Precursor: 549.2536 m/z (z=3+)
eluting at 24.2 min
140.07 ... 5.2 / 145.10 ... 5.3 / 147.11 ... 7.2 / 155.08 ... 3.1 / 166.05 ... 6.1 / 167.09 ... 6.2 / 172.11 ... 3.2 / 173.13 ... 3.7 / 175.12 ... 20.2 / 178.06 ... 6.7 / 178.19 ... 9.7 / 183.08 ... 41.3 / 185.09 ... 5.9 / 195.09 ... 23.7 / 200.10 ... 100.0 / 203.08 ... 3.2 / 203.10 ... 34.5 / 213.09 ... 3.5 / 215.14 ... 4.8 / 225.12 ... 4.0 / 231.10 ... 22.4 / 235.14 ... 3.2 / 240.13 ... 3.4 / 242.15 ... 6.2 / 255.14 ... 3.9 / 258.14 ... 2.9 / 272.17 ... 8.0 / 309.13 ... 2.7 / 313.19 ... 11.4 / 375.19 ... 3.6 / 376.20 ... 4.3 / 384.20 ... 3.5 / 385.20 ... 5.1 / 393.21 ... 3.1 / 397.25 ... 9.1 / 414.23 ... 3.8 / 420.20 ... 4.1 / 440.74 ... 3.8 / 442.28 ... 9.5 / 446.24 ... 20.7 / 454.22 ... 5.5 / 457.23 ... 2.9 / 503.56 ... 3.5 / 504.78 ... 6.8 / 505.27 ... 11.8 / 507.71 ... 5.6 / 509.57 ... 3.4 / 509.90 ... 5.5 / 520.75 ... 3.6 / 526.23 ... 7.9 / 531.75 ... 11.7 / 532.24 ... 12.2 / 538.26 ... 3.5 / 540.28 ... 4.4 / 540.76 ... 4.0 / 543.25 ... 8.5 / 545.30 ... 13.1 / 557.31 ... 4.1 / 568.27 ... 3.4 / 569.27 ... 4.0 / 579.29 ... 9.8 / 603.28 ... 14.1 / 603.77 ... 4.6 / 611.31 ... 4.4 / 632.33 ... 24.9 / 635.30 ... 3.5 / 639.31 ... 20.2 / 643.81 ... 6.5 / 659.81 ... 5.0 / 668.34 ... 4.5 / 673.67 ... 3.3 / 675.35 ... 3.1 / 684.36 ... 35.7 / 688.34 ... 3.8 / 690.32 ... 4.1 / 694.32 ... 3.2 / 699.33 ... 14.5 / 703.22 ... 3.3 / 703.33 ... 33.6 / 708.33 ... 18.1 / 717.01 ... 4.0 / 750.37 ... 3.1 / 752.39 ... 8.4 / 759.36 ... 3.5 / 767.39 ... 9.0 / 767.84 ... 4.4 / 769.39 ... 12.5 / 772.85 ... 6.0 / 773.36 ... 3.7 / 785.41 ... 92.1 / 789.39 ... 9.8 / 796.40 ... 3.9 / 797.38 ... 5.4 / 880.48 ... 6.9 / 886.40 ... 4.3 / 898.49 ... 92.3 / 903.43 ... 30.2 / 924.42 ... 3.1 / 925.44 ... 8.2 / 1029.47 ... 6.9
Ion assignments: 175.12 is y1, 203.10 is a2, 213.09 is b2-H2O, 231.10 is b2, 240.13 is internal SVA-H2O, 242.15 is internal VAA, 258.14 is internal SVA, 375.19 is y3, 376.20 is y7-H2O^2, 385.20 is y7^2, 446.24 is y4, 507.71 is b8^2, 543.25 is p-H2O^3, 545.30 is y5, 579.29 is y10^2, 632.33 is y6, 635.30 is y11-NH3^2, 643.81 is y11^2, 699.33 is y12-H2O^2, 708.33 is y12^2, 769.39 is y7, 772.85 is y13^2, 1029.47 is y9
Call: TEEEKMEHSVAAER
Confidence: 99%
Modified residues: none
Elemental formula: C66H108N20O27S
Precursor error: -1.4 ppm
Explained intensity: 23%
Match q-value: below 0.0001
Protein: Acyl-coenzyme A thioesterase 11 (ACOT11, Q8WXI4)
Taxon: Homo sapiens
Neutral mass: 1644.739 Da
Residues whose order the peaks leave open: M6-E7, A12-E13

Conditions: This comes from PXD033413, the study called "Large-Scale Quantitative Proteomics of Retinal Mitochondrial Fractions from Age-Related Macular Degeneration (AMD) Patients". The biological source of the sample is Homo sapiens. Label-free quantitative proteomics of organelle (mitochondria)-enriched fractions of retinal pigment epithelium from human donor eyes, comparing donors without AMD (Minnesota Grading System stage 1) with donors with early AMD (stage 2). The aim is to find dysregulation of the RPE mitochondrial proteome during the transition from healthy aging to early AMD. The protease here was trypsin. The mass spectrometer was Orbitrap Fusion Lumos.